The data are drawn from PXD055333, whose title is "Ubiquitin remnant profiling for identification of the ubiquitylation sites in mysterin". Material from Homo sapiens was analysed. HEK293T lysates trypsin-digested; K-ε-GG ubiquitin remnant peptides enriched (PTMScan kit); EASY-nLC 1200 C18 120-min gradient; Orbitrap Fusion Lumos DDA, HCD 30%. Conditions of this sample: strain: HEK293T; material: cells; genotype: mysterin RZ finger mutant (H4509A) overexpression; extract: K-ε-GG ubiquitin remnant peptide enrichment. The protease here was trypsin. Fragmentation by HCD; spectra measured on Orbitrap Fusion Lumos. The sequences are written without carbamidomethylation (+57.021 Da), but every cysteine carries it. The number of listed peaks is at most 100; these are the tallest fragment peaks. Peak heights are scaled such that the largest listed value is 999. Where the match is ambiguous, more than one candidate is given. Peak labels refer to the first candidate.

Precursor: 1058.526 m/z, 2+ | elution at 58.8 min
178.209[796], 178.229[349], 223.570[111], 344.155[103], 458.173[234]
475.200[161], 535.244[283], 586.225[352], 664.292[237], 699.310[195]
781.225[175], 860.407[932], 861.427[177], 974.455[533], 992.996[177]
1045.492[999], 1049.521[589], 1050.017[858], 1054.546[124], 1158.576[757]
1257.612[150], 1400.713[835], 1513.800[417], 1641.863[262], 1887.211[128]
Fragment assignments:
- y5, 535.244
- y6, 664.292
- y8, 860.407
- y9, 974.455
- y10, 1045.492
- y11, 1158.576
- y12, 1400.713
- y13, 1513.800
- y14, 1641.863
- b5, 475.200
- b5-NH3, 458.173
- b6-NH3, 586.225
- b7-NH3, 699.310
- b9-NH3, 1054.546
- prec-H2O^2+, 1049.521
- prec-NH3^2+, 1050.017
- int SGAQ, 344.155
Possible identities:
1. QMSGAQIK(+114.04)IANPVEGSTDR: 99%
Modified residues: a diglycine remnant of ubiquitin on K8
Formula: C86H146N28O32S
Theoretical neutral mass: 2115.0379 Da
Protein: Poly(rC)-binding protein 2 (PCBP2, Q15366)
Protein positions: 315-333
Species: Homo sapiens
Order not shown by the fragments: Q1-A5, P12-V13, G15-R19